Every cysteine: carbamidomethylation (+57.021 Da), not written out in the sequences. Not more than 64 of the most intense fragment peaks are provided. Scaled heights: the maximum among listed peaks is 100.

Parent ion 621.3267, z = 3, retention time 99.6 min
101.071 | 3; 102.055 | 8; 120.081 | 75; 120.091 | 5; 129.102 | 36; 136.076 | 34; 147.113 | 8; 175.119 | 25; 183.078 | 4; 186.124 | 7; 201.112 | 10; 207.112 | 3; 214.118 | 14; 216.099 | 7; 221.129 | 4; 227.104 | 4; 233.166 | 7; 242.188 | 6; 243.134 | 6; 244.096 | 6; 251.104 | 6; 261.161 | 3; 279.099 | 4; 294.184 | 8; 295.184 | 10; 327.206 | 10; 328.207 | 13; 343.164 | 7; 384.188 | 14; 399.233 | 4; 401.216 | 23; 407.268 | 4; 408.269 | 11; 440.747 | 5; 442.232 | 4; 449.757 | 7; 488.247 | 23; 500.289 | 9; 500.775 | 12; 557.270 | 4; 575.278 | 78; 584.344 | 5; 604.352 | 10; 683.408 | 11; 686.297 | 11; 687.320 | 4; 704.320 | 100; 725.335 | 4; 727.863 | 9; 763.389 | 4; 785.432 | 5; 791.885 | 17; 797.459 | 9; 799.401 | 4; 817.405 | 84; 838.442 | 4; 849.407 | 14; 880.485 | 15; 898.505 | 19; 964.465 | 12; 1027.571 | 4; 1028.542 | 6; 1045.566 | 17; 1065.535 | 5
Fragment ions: 704.320 -> y6 | 817.405 -> y7 | 575.278 -> y5 | 120.081 -> F immonium | 175.119 -> y1 | 401.216 -> y3 | 488.247 -> y4 | 898.505 -> b8 | 1045.566 -> b9 | 880.485 -> b8-H2O | 384.188 -> y3-NH3 | 214.118 -> internal-VN | 964.465 -> y8 | 686.297 -> y6-H2O | 683.408 -> b6 | 201.112 -> y3++ | 797.459 -> b7 | 102.055 -> E immonium | 449.757 -> b8++ | 216.099 -> internal-NT | 186.124 -> internal-VN-CO | 343.164 -> internal-VDQ | 233.166 -> internal-FL-CO | 243.134 -> internal-LE | 242.188 -> b2 | 244.096 -> internal-DQ | 1028.542 -> b9-NH3 | 1065.535 -> y9 | 584.344 -> b5 | 440.747 -> b8-H2O++ | 799.401 -> y7-H2O | 557.270 -> y5-H2O | 227.104 -> internal-PE | 442.232 -> internal-VDQV | 399.233 -> b7++ | 1027.571 -> b9-H2O | 101.071 -> Q immonium | 261.161 -> internal-FL
Candidate: IKVDQVNTFLESSPER (prob. 98%)
Calculated monoisotopic mass: 1860.9581 Da; Precursor mass error: +0.1 ppm; Backbone bonds with an ion: 11 of 15; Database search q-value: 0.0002; Order taken from the database: I1-K2, V3-Q5, P14-E15

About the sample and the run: organism=Saccharomyces cerevisiae. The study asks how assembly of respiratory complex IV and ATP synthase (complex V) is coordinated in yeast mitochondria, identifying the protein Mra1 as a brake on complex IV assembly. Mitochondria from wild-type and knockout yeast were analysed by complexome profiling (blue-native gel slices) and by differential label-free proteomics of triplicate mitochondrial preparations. Sample details: material: mitochondria. Digestion was done with trypsin. The mass spectrometer was Orbitrap Exploris 480.